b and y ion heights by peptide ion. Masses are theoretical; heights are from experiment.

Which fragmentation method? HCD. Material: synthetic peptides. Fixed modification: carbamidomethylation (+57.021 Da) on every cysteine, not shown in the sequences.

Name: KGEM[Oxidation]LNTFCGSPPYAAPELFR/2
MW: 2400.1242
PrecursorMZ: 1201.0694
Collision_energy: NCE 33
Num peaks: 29
175.119 11 y1
186.124 1 b2
315.166 5 b3
322.187 6 y2
435.271 10 y3
462.202 2 b4
575.286 5 b5
580.809 3 y10(2+)
661.367 45 y5
689.329 4 b6
732.404 21 y6
790.376 2 b7
803.441 13 y7
919.416 2 b17(2+)
937.445 4 b8
966.504 4 y8
1063.557 14 y9
1097.475 1 b9
1160.610 100 y10
1241.529 6 b11
1247.642 10 y11
1304.663 26 y12
1464.694 27 y13
1611.762 21 y14
1669.735 1 b15
1712.810 13 y15
1740.772 2 b16
1826.853 11 y16
1939.937 4 y17

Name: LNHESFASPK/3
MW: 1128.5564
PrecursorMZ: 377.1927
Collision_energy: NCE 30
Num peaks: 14
147.113 49 y1
228.134 9 b2
244.166 100 y2
331.198 41 y3
365.193 11 b3
402.235 32 y4
451.722 16 y8(2+)
494.236 8 b4
508.743 15 y9(2+)
549.303 14 y5
581.268 20 b5
636.335 15 y6
728.336 5 b6
765.378 20 y7

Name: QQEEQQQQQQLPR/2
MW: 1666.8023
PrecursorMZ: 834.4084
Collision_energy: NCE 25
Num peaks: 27
175.119 4 y1
257.124 15 b2
272.172 100 y2
385.256 33 y3
386.167 7 b3
513.278 1 y8(2+)
513.314 19 y4
515.210 7 b4
577.307 5 y9(2+)
641.373 24 y5
641.829 2 y10(2+)
643.268 6 b5
706.350 3 y11(2+)
769.432 24 y6
770.379 2 y12(2+)
771.327 5 b6
897.490 25 y7
899.385 5 b7
1025.549 20 y8
1027.444 4 b8
1153.607 13 y9
1155.503 3 b9
1282.650 9 y10
1283.561 2 b10
1396.645 9 b11
1411.692 12 y11
1493.698 1 b12

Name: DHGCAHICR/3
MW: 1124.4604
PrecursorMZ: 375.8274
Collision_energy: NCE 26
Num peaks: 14
175.119 34 y1
253.093 53 b2
293.150 28 y4(2+)
328.668 17 y5(2+)
335.150 35 y2
339.624 13 b6(2+)
408.684 12 y6(2+)
437.195 100 y7(2+)
448.234 74 y3
470.145 6 b4
505.724 4 y8(2+)
541.182 6 b5
585.293 20 y4
656.330 25 y5

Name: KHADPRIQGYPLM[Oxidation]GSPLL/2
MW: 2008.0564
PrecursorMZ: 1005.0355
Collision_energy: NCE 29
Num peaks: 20
245.186 7 y2
266.161 13 b2
337.198 7 b3
342.239 45 y3
452.225 100 b4
583.807 5 b10(2+)
632.333 7 b11(2+)
688.875 12 b12(2+)
762.393 12 b13(2+)
790.904 6 b14(2+)
834.420 34 b15(2+)
843.464 17 y8
939.488 17 b17(2+)
940.988 7 y17(2+)
946.522 7 b8
1166.607 28 b10
1376.743 7 b12
1523.779 6 b13
1557.846 57 y14
1667.832 10 b15

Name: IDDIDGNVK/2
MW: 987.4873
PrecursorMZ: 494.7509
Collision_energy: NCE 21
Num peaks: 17
147.113 3 y1
229.118 68 b2
246.181 2 y2
344.145 32 b3
360.224 1 y3
380.695 1 y7(2+)
417.246 13 y4
438.209 1 y8(2+)
457.229 7 b4
532.273 52 y5
572.256 4 b5
629.278 1 b6
645.357 20 y6
743.321 1 b7
760.384 100 y7
842.389 1 b8
875.411 77 y8

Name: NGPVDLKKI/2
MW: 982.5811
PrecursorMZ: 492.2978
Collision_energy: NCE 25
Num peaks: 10
132.102 16 y1
172.072 31 b2
260.197 27 y2
388.292 13 y3
406.766 93 y7(2+)
426.751 19 b8(2+)
435.276 100 y8(2+)
616.403 33 y5
715.471 13 y6
812.524 33 y7

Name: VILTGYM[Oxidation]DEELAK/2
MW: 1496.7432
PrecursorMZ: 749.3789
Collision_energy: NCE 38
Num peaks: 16
147.113 19 y1
213.160 100 b2
218.150 19 y2
326.244 6 b3
331.234 17 y3
426.194 4 y7(2+)
460.277 17 y4
507.726 6 y8(2+)
586.761 3 y10(2+)
589.319 18 y5
704.346 19 y6
851.382 15 y7
1014.445 4 y8
1071.466 15 y9
1172.514 11 y10
1285.598 9 y11

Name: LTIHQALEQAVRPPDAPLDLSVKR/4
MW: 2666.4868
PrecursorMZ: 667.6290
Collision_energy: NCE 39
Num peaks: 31
175.119 100 y1
215.139 32 b2
245.161 14 y4(2+)
301.703 18 y5(2+)
303.214 16 y2
359.216 8 y6(2+)
402.282 15 y3
464.285 21 y8(2+)
465.282 33 b4
489.314 81 y4
517.785 7 b9(2+)
593.341 23 b5
602.398 83 y5
664.378 36 b6
680.888 8 b12(2+)
717.425 100 y6
777.462 15 b7
781.954 8 y14(2+)
817.473 19 y15(2+)
818.459 12 y22(3+)
830.509 39 y7
835.455 43 b15(2+)
870.973 34 b16(2+)
881.502 17 y16(2+)
906.504 8 b8
927.562 16 y8
946.023 10 y17(2+)
998.599 8 y9
1033.555 10 b19(2+)
1204.668 8 b11
1360.770 7 b12